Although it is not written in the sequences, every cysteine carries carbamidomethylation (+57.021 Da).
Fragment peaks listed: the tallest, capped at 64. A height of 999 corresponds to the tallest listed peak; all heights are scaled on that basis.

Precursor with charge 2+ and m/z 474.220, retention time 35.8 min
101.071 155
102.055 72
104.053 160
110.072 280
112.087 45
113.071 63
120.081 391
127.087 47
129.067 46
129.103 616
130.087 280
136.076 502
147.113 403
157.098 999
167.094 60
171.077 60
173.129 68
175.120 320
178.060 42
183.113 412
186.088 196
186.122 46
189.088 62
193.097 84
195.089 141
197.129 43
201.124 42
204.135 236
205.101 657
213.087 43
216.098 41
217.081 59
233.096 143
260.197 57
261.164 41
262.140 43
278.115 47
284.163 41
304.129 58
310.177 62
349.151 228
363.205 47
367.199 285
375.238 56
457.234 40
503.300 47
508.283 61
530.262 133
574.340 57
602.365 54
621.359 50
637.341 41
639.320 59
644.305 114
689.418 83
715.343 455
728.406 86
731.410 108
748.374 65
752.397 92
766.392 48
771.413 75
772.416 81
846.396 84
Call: TMANYYGK
Estimated probability: 0.99
Mods: none
Calculated monoisotopic mass: 946.4219 Da
Explained intensity: 44%
Bond coverage: 6 of 7
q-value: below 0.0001
Order not shown by the fragments: T1-M2
Matched peaks:
| m/z | ion |
|---|---|
| 104.053 | imm(M) |
| 129.103 | y1-H2O |
| 130.087 | y1-NH3 |
| 136.076 | imm(Y) |
| 147.113 | y1 |
| 186.122 | y2-H2O |
| 204.135 | y2 |
| 205.101 | a2 |
| 233.096 | b2 |
| 349.151 | ANY internal |
| 367.199 | y3 |
| 530.262 | y4 |
| 644.305 | y5 |
| 715.343 | y6 |

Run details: Sample origin: Bombyx mori. Experimental condition: material: whole animal; time: pupa, day 3 post-pupation; stage: pupa. The protease here was trypsin. Data were collected with HCD fragmentation on Orbitrap Exploris 480.